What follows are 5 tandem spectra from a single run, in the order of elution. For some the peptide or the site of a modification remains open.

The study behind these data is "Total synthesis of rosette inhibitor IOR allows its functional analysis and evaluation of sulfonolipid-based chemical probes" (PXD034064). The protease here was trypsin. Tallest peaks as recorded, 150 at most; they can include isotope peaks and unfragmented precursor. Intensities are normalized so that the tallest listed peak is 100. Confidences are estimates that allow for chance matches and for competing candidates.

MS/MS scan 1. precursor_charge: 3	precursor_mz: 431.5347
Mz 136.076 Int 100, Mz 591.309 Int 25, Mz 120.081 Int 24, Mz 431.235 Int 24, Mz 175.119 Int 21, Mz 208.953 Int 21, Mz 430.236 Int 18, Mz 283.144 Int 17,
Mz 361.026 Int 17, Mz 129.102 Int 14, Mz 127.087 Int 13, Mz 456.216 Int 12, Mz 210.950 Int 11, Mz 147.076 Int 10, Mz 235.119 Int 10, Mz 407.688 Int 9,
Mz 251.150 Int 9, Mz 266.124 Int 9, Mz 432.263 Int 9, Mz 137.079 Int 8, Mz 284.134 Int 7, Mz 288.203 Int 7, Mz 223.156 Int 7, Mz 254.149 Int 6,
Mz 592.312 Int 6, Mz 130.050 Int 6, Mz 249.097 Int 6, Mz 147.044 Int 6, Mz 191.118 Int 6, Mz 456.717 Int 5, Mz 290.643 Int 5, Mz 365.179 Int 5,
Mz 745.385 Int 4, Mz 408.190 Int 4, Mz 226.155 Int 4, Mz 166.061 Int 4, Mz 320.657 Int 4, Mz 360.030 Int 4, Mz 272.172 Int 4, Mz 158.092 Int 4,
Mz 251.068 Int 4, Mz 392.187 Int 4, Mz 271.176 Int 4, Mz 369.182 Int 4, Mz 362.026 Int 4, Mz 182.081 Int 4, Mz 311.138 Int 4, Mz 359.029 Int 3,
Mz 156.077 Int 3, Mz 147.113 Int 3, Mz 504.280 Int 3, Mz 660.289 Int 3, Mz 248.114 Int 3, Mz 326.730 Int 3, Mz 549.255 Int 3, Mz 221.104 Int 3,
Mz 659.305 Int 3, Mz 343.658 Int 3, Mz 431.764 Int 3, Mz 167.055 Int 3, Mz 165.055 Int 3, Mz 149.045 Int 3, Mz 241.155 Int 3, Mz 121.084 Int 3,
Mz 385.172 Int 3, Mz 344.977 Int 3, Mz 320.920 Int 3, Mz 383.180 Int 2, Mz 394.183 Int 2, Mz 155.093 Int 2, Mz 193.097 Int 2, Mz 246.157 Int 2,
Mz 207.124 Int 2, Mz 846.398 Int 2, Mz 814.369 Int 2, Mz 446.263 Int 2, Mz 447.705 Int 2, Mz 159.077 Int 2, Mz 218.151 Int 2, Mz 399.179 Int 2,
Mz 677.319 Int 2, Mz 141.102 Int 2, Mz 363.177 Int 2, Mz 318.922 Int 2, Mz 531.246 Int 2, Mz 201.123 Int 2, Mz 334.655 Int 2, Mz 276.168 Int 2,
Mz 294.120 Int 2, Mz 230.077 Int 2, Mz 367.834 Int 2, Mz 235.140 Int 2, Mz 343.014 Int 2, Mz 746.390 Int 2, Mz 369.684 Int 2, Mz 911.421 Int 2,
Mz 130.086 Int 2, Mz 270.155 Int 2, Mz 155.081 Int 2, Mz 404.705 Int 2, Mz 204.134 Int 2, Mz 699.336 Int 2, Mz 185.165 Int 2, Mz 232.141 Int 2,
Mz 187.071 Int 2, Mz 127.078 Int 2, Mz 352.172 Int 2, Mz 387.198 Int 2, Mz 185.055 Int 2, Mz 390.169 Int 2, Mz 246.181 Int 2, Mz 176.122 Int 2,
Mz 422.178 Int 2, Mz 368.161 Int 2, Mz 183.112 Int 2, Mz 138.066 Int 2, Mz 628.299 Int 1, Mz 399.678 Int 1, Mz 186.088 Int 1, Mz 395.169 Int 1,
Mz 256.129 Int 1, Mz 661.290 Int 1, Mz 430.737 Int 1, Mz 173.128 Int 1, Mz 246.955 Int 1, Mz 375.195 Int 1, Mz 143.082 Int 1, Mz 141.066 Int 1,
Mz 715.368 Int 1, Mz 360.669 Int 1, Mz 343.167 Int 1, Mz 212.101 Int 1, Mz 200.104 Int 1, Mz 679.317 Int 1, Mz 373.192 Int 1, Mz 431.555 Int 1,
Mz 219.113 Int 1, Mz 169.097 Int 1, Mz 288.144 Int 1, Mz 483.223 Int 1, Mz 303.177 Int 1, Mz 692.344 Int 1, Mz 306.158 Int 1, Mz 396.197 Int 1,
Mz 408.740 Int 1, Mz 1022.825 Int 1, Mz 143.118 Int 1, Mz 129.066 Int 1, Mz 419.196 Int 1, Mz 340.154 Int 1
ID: unassigned

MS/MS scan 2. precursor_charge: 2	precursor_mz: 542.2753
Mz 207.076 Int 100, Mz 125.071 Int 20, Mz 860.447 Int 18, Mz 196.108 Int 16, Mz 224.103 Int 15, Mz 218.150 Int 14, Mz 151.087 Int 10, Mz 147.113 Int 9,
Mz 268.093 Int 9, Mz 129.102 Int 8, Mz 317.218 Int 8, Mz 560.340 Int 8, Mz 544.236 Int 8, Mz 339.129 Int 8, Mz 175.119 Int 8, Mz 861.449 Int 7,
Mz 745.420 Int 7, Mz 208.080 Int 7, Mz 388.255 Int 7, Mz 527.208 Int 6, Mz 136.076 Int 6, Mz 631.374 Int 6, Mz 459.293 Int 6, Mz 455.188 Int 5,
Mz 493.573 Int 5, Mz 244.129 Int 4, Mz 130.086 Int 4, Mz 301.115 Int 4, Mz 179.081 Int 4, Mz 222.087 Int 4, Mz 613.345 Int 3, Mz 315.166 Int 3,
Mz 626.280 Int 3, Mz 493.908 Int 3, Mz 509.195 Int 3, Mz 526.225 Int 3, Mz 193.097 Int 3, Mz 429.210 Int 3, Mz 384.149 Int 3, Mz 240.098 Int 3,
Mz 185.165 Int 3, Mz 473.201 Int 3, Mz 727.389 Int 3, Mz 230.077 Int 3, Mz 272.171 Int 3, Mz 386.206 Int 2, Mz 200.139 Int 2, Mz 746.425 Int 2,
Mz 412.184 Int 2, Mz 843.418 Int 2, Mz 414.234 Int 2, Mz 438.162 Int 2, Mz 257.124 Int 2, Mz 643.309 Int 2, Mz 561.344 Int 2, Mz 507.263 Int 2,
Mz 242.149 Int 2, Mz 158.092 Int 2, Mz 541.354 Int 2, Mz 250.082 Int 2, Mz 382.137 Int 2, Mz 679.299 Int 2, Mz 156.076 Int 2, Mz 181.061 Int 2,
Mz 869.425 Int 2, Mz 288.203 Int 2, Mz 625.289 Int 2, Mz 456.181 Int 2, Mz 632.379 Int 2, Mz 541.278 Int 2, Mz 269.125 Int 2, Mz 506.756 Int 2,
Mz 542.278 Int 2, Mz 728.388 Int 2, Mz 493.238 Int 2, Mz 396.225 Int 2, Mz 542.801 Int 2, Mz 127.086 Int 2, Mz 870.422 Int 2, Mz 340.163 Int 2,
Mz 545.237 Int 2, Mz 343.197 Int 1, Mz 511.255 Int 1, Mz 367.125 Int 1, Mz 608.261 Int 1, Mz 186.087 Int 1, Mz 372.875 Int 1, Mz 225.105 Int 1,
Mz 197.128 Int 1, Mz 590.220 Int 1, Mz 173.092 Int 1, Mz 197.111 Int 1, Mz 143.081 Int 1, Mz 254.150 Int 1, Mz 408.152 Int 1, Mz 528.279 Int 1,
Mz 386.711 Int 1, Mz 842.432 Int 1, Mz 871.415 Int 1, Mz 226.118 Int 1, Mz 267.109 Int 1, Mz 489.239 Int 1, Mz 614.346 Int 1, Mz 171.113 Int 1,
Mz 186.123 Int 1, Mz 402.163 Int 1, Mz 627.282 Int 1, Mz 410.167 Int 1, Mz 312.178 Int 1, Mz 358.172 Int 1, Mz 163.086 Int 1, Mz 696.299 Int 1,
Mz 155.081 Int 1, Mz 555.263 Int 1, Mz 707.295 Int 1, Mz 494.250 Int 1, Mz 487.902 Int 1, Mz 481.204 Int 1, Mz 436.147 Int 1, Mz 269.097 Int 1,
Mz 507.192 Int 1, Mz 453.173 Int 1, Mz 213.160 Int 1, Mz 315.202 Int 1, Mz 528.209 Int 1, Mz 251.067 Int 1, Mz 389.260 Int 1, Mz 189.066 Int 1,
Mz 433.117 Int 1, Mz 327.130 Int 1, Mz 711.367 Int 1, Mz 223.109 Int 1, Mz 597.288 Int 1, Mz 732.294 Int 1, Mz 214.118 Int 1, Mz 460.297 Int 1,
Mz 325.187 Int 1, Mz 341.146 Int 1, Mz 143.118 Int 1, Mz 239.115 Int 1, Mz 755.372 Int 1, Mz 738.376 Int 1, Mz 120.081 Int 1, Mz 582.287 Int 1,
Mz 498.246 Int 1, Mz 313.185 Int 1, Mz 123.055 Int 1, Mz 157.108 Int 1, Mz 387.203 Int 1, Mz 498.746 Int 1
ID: unassigned

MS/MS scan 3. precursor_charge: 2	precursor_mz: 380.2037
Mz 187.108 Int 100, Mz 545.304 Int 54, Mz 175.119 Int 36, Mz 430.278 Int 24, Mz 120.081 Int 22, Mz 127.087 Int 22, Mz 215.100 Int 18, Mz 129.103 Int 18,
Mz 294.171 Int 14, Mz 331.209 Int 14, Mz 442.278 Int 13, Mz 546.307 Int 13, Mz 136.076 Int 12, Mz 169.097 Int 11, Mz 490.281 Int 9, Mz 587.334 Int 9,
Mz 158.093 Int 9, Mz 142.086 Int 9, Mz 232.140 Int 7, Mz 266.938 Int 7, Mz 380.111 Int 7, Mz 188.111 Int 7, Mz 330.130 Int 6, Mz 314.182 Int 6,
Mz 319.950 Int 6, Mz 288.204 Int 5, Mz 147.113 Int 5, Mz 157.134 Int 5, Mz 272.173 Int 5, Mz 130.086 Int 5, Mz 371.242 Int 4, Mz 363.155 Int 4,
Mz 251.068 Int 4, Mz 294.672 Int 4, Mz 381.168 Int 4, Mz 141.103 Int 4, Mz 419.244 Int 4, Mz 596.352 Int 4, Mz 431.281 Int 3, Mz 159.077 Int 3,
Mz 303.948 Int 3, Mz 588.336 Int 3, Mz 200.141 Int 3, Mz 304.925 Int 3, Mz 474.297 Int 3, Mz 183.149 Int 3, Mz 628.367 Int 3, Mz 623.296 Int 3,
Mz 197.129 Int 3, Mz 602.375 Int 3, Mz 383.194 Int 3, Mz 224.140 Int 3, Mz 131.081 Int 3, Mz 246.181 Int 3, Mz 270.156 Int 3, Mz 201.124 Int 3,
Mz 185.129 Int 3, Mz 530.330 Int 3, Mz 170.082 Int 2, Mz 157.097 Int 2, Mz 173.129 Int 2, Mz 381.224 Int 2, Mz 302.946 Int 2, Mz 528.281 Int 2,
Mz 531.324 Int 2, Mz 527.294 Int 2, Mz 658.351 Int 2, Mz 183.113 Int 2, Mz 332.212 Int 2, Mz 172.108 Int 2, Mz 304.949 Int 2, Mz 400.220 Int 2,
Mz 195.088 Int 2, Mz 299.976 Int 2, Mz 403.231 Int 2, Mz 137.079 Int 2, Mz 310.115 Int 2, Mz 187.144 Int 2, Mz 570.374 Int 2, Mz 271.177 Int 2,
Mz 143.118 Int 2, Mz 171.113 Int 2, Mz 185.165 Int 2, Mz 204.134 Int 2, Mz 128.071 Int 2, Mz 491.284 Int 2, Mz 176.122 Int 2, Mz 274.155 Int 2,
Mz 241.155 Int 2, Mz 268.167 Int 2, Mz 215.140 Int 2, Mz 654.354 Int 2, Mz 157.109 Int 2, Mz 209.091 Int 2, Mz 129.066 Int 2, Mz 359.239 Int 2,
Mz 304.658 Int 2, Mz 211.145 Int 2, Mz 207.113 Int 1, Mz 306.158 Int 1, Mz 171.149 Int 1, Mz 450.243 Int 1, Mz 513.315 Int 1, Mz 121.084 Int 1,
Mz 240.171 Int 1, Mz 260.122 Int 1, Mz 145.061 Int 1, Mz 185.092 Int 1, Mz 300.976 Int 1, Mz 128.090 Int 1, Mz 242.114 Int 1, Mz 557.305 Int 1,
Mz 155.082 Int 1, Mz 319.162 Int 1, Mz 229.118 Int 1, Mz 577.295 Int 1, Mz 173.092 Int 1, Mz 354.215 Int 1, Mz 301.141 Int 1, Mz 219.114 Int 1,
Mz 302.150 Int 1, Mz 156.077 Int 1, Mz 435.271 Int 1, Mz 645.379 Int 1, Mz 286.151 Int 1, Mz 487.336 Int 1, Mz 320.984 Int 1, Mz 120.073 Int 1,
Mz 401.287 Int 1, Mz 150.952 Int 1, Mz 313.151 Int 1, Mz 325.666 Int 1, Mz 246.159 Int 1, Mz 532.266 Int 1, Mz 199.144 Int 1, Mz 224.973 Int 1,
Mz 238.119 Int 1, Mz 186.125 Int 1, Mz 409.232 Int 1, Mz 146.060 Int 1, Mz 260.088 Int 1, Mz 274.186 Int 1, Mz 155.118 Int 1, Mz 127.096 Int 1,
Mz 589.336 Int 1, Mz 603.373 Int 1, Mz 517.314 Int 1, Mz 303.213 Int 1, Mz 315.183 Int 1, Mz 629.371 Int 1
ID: DVDVVGR, likely, 70%
Fragment annotation: 129.103 VG-28 internal, 157.097 VG internal, 157.109 y_1-18, 158.093 y_1-17, 171.149 VV-28 internal, 175.119 y_1, 176.122 y_1 iso1, 187.108 a_2, 188.111 a_2 iso1, 199.144 VV internal, 215.100 b_2, 232.140 y_2, 314.182 y_3-17, 315.183 y_3-17 iso1, 330.130 b_3, 331.209 y_3, 332.212 y_3 iso1, 430.278 y_4, 431.281 y_4 iso1, 527.294 y_5-18, 528.281 y_5-17, 545.304 y_5, 546.307 y_5 iso1

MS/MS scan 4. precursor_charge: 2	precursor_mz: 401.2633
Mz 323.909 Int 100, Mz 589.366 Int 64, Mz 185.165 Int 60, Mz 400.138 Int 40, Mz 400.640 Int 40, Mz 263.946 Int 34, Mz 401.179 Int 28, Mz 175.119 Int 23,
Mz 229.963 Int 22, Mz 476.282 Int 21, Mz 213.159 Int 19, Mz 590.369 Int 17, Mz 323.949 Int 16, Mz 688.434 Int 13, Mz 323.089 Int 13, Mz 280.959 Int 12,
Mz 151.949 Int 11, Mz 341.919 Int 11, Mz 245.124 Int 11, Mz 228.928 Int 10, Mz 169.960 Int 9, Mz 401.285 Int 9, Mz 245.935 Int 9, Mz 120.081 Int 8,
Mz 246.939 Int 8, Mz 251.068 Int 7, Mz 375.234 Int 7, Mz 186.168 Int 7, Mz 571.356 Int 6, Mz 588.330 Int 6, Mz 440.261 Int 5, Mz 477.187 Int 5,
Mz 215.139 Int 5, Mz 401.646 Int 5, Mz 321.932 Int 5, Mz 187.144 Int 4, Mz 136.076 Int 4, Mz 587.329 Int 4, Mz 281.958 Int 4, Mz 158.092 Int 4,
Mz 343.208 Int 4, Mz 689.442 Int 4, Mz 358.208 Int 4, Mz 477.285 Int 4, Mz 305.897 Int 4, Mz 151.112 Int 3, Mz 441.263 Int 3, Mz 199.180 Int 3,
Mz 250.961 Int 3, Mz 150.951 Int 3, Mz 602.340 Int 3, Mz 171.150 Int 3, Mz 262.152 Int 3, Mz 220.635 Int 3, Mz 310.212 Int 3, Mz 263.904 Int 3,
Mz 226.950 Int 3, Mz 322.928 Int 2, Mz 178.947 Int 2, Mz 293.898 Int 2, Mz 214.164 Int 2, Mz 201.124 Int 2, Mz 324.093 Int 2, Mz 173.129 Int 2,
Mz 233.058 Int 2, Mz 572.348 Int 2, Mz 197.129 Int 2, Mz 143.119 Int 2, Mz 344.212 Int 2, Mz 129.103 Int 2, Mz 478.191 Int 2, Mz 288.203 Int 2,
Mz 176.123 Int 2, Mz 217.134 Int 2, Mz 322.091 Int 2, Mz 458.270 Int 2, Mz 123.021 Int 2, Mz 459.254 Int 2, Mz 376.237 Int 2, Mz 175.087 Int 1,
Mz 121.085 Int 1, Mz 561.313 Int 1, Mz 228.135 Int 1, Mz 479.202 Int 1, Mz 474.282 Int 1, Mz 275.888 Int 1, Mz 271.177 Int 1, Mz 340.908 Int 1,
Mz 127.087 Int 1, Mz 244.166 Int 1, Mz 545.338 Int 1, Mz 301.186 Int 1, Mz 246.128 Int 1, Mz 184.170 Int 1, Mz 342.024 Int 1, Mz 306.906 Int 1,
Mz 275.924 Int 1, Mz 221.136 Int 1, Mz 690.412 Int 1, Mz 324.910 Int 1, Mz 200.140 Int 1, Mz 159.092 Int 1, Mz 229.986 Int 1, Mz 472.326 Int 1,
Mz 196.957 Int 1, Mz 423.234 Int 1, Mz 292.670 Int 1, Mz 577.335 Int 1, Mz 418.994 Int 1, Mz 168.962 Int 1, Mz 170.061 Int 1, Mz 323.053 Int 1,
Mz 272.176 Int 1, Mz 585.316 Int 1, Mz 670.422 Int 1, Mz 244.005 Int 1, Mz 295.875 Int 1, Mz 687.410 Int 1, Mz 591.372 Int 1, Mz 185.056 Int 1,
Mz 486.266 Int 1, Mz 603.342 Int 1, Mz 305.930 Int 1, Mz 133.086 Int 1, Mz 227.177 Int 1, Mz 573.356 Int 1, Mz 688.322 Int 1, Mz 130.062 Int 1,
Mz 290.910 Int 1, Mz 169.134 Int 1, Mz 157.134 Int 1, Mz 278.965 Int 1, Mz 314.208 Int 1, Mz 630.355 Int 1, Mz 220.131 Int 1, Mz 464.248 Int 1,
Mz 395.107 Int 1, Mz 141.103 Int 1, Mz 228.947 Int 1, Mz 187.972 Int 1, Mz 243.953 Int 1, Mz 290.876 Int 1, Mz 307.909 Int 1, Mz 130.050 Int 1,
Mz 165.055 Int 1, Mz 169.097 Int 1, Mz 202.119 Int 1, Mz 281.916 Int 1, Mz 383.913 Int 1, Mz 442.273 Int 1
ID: IVLTISR, probable, 95%
Cleavages seen: 6 of 6
Fragment annotation: 158.092 y_1-17, 175.119 y_1, 176.123 y_1 iso1, 185.165 a_2, 186.168 a_2 iso1, 213.159 b_2, 214.164 b_2 iso1, 245.124 y_2-17, 246.128 y_2-17 iso1, 262.152 y_2, 314.208 VLT internal, 358.208 y_3-17, 375.234 y_3, 376.237 y_3 iso1, 458.270 y_4-18, 459.254 y_4-17, 476.282 y_4, 477.285 y_4 iso1, 571.356 y_5-18, 589.366 y_5, 590.369 y_5 iso1, 591.372 y_5 iso2, 670.422 y_6-18, 688.434 y_6, 689.442 y_6 iso1

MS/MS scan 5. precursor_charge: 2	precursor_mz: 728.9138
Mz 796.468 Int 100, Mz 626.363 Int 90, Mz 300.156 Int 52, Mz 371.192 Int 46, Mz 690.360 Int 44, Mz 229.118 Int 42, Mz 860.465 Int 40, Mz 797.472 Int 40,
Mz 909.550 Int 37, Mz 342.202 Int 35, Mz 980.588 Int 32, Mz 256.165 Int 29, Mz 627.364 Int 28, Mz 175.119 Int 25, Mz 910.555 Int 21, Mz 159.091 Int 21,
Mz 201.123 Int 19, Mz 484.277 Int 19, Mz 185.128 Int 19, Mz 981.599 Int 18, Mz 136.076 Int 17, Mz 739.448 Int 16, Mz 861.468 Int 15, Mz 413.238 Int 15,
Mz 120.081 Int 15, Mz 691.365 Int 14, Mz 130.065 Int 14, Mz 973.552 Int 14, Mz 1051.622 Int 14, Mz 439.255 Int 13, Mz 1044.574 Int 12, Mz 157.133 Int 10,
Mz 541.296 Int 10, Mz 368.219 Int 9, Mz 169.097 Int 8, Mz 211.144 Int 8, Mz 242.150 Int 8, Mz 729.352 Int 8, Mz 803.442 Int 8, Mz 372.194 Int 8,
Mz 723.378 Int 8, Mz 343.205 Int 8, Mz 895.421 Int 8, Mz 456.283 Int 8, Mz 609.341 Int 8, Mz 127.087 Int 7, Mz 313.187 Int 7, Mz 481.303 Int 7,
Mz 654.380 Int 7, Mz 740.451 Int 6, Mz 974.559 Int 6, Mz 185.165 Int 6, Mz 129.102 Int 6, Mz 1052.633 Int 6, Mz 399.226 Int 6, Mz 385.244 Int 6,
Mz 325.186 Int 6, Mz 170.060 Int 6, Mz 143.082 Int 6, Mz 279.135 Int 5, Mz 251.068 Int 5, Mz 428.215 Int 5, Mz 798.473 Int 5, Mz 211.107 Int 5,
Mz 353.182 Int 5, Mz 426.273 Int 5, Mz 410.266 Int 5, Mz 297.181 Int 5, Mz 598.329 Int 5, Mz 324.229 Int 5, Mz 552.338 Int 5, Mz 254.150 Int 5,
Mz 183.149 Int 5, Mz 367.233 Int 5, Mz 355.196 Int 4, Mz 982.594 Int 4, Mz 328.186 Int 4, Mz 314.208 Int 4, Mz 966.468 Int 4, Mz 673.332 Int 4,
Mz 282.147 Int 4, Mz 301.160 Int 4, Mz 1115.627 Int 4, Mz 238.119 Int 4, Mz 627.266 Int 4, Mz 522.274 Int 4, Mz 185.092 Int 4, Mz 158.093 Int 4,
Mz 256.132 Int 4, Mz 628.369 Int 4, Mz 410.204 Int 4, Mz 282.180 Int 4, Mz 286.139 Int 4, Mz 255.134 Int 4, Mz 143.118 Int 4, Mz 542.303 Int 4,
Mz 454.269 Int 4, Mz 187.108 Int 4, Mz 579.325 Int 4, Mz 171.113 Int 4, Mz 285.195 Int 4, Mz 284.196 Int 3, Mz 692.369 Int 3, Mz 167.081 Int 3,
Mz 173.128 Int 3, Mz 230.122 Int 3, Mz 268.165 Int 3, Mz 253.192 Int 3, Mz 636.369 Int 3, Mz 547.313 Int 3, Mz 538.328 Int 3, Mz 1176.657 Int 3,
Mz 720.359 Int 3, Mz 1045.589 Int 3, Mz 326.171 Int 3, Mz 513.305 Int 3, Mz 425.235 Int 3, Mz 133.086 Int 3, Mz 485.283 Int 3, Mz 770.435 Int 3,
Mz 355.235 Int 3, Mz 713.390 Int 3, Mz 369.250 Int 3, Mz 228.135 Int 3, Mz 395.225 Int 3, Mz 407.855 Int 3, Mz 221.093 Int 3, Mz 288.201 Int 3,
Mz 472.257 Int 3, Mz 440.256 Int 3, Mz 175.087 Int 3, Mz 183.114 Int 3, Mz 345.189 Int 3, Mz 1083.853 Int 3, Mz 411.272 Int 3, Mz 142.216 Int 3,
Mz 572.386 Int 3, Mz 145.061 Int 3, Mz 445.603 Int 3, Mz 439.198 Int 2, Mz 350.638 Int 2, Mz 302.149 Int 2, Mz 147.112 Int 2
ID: LDLAALGLPALSM(ox)R, confident, 99%
Cleavages seen: 9 of 13
Fragment annotation: 158.093 y_1-17, 175.119 y_1, 201.123 a_2, 211.107 b_2-18, 229.118 b_2, 230.122 b_2 iso1, 242.150 ALG internal, 256.165 LAA internal, 268.165 GLP internal, 282.180 LPA internal, 284.196 LGL internal, 300.156 DLA internal, 301.160 DLA internal iso1, 313.187 AALG internal, 314.208 a_3, 342.202 b_3, 343.205 b_3 iso1, 345.189 y_3-64, 355.235 ALGL internal, 369.250 LAAL internal, 371.192 DLAA internal, 372.194 DLAA internal iso1, 385.244 a_4, 395.225 b_4-18, 413.238 b_4, 456.283 a_5, 484.277 b_5, 485.283 b_5 iso1, 522.274 y_4, 626.363 y_6-64, 627.364 y_6-64 iso1, 628.369 y_6-64 iso2, 636.369 b_7-18, 654.380 b_7, 673.332 y_6-17, 690.360 y_6, 691.365 y_6 iso1, 692.369 y_6 iso2, 739.448 y_7-64, 740.451 y_7-64 iso1, 796.468 y_8-64, 797.472 y_8-64 iso1, 798.473 y_8-64 iso2, 803.442 y_7, 860.465 y_8, 861.468 y_8 iso1, 909.550 y_9-64, 910.555 y_9-64 iso1, 973.552 y_9, 974.559 y_9 iso1, 980.588 y_10-64, 981.599 y_10-64 iso1, 982.594 y_10-64 iso2, 1051.622 y_11-64, 1052.633 y_11-64 iso1, 1115.627 y_11